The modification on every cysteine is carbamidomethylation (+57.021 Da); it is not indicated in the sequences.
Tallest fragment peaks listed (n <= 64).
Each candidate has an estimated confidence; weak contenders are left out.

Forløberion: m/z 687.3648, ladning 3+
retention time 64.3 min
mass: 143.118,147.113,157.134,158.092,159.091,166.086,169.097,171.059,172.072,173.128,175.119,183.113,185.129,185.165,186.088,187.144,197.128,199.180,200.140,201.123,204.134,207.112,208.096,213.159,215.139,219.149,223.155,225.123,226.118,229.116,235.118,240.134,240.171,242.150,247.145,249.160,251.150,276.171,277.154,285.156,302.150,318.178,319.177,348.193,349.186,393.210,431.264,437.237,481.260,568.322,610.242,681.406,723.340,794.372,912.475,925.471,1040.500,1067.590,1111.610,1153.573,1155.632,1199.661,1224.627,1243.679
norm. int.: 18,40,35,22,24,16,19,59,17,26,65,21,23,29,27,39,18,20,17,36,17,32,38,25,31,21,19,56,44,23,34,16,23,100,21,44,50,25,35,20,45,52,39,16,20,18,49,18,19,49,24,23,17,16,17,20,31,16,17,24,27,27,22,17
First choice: LQFK[+43.0058]LYALDDELHLGNK
Est. probability: 90%
Elemental formula: C94H146N24O28
Calculated monoisotopic mass: 2059.0738 Da
Error: -0.6 ppm
Precursor neutral mass: 2059.073 Da
Residues the ladder does not order: L1-Q2, F3-Y6, D10-E11, G15-N16
Assigned peaks:
m/z 147.113: y1+
m/z 318.178: y3+
m/z 431.264: y4+
m/z 568.322: y5+
m/z 681.406: y6+
m/z 925.471: y8+
m/z 1040.500: y9+
m/z 1153.573: y10+
m/z 1224.627: y11+
m/z 242.150: b2+
m/z 225.123: b2-NH3+
m/z 285.156: internal-LGN
m/z 348.193: internal-LYA

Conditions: Digestion: trypsin. Fragmentation technique: HCD.